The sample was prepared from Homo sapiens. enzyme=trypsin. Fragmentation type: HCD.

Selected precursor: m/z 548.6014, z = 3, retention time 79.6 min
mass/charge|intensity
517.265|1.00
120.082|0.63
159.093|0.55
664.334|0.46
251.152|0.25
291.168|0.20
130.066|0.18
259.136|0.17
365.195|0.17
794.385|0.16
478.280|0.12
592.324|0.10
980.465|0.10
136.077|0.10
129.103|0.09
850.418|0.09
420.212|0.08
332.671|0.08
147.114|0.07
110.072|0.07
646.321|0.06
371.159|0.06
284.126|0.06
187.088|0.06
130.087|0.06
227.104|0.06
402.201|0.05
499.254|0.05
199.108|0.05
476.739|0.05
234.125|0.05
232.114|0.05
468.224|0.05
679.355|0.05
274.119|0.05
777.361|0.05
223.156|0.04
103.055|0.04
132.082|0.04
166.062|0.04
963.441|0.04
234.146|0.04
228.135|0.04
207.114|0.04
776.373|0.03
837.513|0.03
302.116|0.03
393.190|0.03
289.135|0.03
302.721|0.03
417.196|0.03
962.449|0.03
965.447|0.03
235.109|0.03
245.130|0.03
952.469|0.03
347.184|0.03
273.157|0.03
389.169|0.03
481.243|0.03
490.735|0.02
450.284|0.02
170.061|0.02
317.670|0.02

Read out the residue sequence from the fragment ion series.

Taking the precursor at m/z 548.6014 with its charge of 3+, we get a neutral mass of 1642.782 Da.

Take water plus a proton (19.018) as the start and read the y series from the C-terminus:
y1 147.114: +128.096 = K
y2 234.146: +87.032 = S
y3 291.168: +57.022 = G
y4 420.212: +129.044 = E
y5 517.265: +97.053 = P
y6 664.334: +147.069 = F
y7 850.418: +186.084 = W
y8 965.447: +115.029 = possibly D
Last y ion to whole peptide (MH+): 678.34 = residues not identified by this step

b series, read from the N-terminus, beginning at a proton (1.007):
b2 251.152: +250.145 = a gap that fits H + L/I (order open)
b3 365.195: +114.043 = N
b4 478.280: +113.085 = L/I
b5 592.324: +114.044 = N
b6 679.355: +87.031 = S
b7 794.385: +115.030 = possibly D
b8 980.465: +186.080 = W

Sequence with mass gaps: <250.145>NLNS<115.030>WFPEGSK. Any L could be I.

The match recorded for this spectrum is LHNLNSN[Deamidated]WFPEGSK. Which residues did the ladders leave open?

- LH: calculated 250.143, observed 250.145
- N[Deamidated]: calculated 115.027, observed 115.030
Total: 1642.774 Da calculated, 1642.782 Da from the precursor.

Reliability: 99%
Fragment matches: 147.114 -> y1+, 234.146 -> y2+, 291.168 -> y3+, 420.212 -> y4+, 517.265 -> y5+, 259.136 -> y5++, 664.334 -> y6+, 332.671 -> y6++, 850.418 -> y7+, 965.447 -> y8+, 251.152 -> b2+, 365.195 -> b3+, 478.280 -> b4+, 592.324 -> b5+, 679.355 -> b6+, 794.385 -> b7+, 980.465 -> b8+, 490.735 -> b8++, 129.103 -> y1-H2O+, 130.087 -> y1-NH3+, 273.157 -> y3-H2O+, 402.201 -> y4-H2O+, 499.254 -> y5-H2O+, 646.321 -> y6-H2O+, 417.196 -> y7-NH3++, 347.184 -> b3-H2O+, 776.373 -> b7-H2O+, 777.361 -> b7-NH3+, 962.449 -> b8-H2O+, 963.441 -> b8-NH3+, 223.156 -> a2+, 450.284 -> a4+, 952.469 -> a8+, 199.108 -> PE-CO internal, 227.104 -> PE internal, 228.135 -> NL internal, 245.130 -> FP internal, 274.119 -> N[Deamidated]W-CO internal, 284.126 -> PEG internal, 302.116 -> N[Deamidated]W internal, 371.159 -> PEGS internal, 110.072 -> imm. H, 120.082 -> imm. F, 159.093 -> imm. W